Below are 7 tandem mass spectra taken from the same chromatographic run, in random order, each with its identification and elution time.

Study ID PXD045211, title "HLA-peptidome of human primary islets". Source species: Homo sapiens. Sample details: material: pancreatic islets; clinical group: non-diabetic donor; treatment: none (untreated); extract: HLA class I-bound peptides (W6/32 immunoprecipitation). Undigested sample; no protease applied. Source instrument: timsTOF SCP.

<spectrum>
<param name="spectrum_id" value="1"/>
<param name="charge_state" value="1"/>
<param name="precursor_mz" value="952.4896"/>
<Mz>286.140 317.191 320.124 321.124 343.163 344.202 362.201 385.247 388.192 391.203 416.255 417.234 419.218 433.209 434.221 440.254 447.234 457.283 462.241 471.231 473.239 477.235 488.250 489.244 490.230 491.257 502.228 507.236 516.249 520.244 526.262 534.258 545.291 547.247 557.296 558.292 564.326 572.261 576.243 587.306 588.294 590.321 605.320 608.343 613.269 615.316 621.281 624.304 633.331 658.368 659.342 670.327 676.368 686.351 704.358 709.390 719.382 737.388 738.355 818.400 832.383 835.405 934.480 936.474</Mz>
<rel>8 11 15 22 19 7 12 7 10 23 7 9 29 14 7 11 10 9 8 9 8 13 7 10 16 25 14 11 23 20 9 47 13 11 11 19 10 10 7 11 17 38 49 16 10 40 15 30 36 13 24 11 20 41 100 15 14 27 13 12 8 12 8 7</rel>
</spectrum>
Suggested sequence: TLFGDVAMV
Confidence: 0.99
Alternative assignments: none
Peak annotations:
704.358: b7
534.258: b5
686.351: b7-H2O
615.316: b6-H2O
633.331: b6
419.218: b4
516.249: b5-H2O
676.368: a7
343.163: internal-GDVA
320.124: internal-FGD
433.209: internal-LFGD
738.355: y7
362.201: b3
835.405: b8
286.140: internal-DVA
934.480: precursor-H2O
Retention time: 65.1 min

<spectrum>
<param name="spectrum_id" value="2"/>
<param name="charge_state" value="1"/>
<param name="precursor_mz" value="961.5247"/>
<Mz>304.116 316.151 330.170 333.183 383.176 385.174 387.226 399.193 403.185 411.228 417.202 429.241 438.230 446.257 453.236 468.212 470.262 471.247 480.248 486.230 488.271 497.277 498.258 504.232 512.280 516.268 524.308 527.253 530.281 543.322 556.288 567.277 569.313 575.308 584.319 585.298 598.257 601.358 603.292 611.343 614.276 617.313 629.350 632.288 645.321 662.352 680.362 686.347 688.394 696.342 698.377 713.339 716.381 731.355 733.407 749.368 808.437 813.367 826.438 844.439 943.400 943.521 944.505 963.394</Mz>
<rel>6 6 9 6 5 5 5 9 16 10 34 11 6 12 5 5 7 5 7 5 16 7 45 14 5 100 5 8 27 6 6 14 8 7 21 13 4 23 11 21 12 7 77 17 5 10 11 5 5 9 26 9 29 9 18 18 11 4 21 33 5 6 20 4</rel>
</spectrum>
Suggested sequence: VLSSEISQV
Confidence: 0.99
Alternative assignments: none
Peak annotations:
516.268: b5
629.350: b6
498.258: b5-H2O
417.202: internal-LSSE
844.439: b8
716.381: b7
698.377: b7-H2O
601.358: a6
611.343: b6-H2O
826.438: b8-H2O
944.505: precursor-NH3
749.368: y7
488.271: a5
446.257: y4
429.241: y4-NH3
662.352: y6
330.170: internal-SEI
731.355: y7-H2O
575.308: y5
943.521: precursor-H2O
333.183: y3
304.116: internal-SSE
645.321: y6-NH3
688.394: a7
387.226: b4
Retention time: 39.4 min

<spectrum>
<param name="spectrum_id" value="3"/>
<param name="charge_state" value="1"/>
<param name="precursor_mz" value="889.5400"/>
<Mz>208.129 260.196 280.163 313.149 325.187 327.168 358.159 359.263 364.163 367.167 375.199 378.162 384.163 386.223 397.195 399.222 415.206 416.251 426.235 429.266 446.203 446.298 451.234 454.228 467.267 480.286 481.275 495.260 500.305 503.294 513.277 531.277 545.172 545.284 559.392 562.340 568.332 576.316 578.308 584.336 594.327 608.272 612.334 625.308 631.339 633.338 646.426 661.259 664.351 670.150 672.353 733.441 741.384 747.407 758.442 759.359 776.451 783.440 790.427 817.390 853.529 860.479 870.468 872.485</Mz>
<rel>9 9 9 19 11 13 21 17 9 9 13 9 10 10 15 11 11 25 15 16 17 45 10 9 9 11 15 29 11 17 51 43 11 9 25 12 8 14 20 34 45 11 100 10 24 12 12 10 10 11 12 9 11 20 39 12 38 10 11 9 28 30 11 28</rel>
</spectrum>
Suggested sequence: GVSSLSVKI
Confidence: 0.99
Alternative assignments: none
Peak annotations:
612.334: b7-H2O
513.277: b6-H2O
446.298: y4
531.277: b6
758.442: b8
872.485: precursor-NH3
559.392: y5
313.149: b4-H2O
359.263: y3
429.266: y4-NH3
426.235: b5-H2O
646.426: y6
733.441: y7
260.196: y2
Retention time: 37.7 min

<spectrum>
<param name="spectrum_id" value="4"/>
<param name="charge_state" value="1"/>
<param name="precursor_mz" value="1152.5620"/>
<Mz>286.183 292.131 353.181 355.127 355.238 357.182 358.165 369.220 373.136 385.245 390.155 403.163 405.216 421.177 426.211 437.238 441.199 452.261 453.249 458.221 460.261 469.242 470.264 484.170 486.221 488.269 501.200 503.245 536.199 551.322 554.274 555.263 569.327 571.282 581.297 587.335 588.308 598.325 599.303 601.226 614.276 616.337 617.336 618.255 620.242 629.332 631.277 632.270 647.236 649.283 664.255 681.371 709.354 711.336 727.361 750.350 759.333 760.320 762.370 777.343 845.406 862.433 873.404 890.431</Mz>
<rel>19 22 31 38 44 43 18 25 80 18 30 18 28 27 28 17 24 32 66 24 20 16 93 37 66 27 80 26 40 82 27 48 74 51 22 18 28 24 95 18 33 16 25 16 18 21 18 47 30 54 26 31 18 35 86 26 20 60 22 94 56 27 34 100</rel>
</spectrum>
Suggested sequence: ILQDEQYLM
Confidence: 0.99
Alternative assignments: none
Peak annotations:
890.431: b7
599.303: b5
470.264: b4
727.361: b6
501.200: internal-QDEQ
373.136: internal-QDE
486.221: internal-LQDE
453.249: b4-NH3
355.238: b3
357.182: internal-LQD
536.199: internal-DEQY
355.127: internal-QDE-H2O
873.404: b7-NH3
452.261: b4-H2O
426.211: y3
405.216: internal-QYL
554.274: y4
862.433: a7
421.177: internal-EQY
581.297: b5-H2O
709.354: b6-H2O
403.163: internal-EQY-H2O
Retention time: 51.8 min

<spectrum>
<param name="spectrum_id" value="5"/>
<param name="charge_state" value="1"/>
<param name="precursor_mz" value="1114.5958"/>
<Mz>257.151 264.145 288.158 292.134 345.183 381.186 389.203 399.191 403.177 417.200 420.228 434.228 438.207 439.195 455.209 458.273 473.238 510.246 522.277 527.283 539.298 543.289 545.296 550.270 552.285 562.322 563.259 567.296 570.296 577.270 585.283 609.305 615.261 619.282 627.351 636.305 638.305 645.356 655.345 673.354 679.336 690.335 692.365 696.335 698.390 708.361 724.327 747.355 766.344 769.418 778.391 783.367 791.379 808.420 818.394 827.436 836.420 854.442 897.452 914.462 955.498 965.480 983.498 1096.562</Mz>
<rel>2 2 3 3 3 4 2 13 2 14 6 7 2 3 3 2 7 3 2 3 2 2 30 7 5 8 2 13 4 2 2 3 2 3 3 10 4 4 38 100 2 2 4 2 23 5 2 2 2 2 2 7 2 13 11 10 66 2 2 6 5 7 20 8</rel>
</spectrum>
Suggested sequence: SLSEKQYFL
Confidence: 0.99
Alternative assignments: none
Peak annotations:
673.354: b6
836.420: b7
655.345: b6-H2O
545.296: b5
698.390: y5
983.498: b8
417.200: b4
808.420: a7
399.191: b4-H2O
567.296: internal-KQYF
827.436: y6
1096.562: precursor-H2O
965.480: b8-H2O
473.238: internal-SEKQ
914.462: y7
420.228: internal-KQY
955.498: a8
552.285: y4-H2O
570.296: y4
645.356: a6
345.183: internal-SEK
292.134: internal-QY
527.283: b5-H2O
439.195: internal-QYF
288.158: b3
389.203: a4
Retention time: 41.3 min

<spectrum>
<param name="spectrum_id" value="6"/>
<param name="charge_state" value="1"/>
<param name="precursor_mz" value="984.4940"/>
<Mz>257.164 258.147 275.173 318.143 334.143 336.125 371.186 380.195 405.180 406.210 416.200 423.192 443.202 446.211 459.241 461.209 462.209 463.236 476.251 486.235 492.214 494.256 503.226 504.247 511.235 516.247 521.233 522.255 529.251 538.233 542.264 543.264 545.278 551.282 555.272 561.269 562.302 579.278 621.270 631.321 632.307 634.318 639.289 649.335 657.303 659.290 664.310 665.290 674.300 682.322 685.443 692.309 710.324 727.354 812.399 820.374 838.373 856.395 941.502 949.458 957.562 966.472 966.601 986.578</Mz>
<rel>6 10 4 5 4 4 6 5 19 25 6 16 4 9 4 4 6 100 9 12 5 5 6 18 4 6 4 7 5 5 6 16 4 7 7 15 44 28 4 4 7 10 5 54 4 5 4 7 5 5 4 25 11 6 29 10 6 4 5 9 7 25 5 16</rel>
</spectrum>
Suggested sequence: ATYSVGMQK
Confidence: 0.99
Alternative assignments: none
Peak annotations:
463.236: y4
649.335: y6
562.302: y5
812.399: y7
579.278: b6
406.210: y3
966.472: precursor-H2O
692.309: b7-H2O
405.180: b4-H2O
504.247: b5-H2O
423.192: b4
561.269: b6-H2O
710.324: b7
820.374: b8-H2O
446.211: y4-NH3
632.307: y6-NH3
551.282: a6
522.255: b5
257.164: y2-H2O
416.200: internal-VGMQ
838.373: b8
494.256: a5
682.322: a7
631.321: y6-H2O
275.173: y2
545.278: y5-NH3
Retention time: 18.6 min

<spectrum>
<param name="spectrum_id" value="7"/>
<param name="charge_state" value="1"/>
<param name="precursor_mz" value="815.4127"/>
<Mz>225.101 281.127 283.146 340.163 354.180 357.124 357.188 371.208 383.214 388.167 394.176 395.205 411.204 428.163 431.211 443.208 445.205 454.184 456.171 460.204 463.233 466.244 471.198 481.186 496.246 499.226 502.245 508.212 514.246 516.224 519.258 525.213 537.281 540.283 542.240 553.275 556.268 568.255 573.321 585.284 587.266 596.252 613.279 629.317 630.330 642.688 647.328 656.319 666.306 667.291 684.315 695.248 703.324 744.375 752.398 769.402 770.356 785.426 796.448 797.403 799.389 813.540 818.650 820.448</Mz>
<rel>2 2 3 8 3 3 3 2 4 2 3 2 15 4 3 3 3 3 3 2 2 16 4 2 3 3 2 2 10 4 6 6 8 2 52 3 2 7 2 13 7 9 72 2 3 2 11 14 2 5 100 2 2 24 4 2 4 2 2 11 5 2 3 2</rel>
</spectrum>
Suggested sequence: APQGGMAAL
Confidence: 0.99
Alternative assignments: none
Peak annotations:
684.315: b8
613.279: b7
542.240: b6
744.375: y8
411.204: b5
656.319: a8
585.284: a7
797.403: precursor-H2O
647.328: y7
514.246: a6
596.252: b7-NH3
340.163: internal-PQGG
519.258: y6
525.213: b6-NH3
667.291: b8-NH3
471.198: internal-PQGGM
354.180: b4
394.176: b5-NH3
283.146: internal-PQG
666.306: b8-H2O
Retention time: 33.6 min